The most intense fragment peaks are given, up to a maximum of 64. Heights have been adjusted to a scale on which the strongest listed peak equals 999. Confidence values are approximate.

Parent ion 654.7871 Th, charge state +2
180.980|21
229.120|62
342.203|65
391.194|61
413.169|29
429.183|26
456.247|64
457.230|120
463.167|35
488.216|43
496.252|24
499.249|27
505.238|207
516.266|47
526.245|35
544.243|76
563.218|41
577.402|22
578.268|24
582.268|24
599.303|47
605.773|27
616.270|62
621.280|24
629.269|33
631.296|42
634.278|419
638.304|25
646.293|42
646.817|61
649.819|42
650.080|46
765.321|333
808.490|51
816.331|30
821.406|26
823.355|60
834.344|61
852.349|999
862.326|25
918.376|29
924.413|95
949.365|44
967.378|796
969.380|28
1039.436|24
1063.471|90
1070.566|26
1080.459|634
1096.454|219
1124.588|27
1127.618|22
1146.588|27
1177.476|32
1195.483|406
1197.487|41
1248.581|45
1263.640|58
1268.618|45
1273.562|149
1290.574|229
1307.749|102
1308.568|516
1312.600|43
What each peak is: {"y3 +SER": 391.194, "y4 +N": 505.238, "y5 +E": 634.278, "y6 +M": 765.321, "y7 +S": 852.349, "y8 +D": 967.378, "y9 +L": 1080.459, "y10 +D": 1195.483, "b2 +ID": 229.120, "b3 +L": 342.203, "b4 +D": 457.230, "b8": 918.376, "y4-NH3": 488.216, "y5-H2O": 616.270, "y7-H2O": 834.344, "y8-H2O": 949.365, "y10-H2O": 1177.476, "b5-H2O": 526.245, "precursor": 1308.568}
Plausible peptides:
1) IDLDSMENSER [very strong]
Elemental formula: C51H85N15O23S; Theoretical neutral mass: 1307.5663 Da; Precursor error: -5.1 ppm; Intensity explained: 68%; Bonds covered: 8 of 10; Precursor neutral mass: 1307.560 Da

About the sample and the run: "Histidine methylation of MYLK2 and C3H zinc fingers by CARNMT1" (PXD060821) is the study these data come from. Species listed for the study: Caenorhabditis elegans and Homo sapiens. Sample details: strain: Flp-In T-REx 293 (HEK293-derived). Enzyme used for proteolysis: trypsin. Instrument = timsTOF Pro.